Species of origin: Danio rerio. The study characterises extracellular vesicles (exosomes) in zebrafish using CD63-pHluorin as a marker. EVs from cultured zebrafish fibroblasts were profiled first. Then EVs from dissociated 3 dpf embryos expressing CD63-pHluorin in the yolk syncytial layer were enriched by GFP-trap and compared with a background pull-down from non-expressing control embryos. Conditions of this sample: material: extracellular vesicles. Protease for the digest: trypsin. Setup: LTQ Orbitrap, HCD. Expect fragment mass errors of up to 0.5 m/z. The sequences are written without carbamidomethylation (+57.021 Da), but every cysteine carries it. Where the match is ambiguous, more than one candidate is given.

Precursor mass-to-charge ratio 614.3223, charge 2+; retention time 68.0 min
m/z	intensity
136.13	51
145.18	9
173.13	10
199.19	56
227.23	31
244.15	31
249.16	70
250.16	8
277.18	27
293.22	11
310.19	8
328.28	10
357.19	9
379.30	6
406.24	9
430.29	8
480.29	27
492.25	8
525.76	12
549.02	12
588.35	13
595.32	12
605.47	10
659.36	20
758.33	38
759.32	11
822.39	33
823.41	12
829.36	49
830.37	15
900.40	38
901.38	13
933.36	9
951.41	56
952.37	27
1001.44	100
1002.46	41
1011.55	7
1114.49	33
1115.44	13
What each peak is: y3 at 379.30, y4 at 480.29, y5 at 595.32, y6 at 758.33, y7 at 829.36, y8 at 900.40, y9 at 1001.44, y10 at 1114.49, b2 at 227.23, b3 at 328.28, y7-H2O++ at 406.24, y9-H2O++ at 492.25, b3-H2O at 310.19, a2 at 199.19, parent-H2O++ at 605.47, Y immonium at 136.13, y6 M+1 at 759.32, y7 M+1 at 830.37, y8 M+1 at 901.38, y9 M+1 at 1002.46, y10 M+1 at 1115.44
Possible peptides: {"ILTAAYDTGFR": "confident"}
Modifications: none
Molecular formula: C56H86N14O17
Theoretical neutral mass: 1226.6295 Da
Intensity explained: 60%
Cleavages seen: 8 of 10
Peptide ends: one end was not made by the enzyme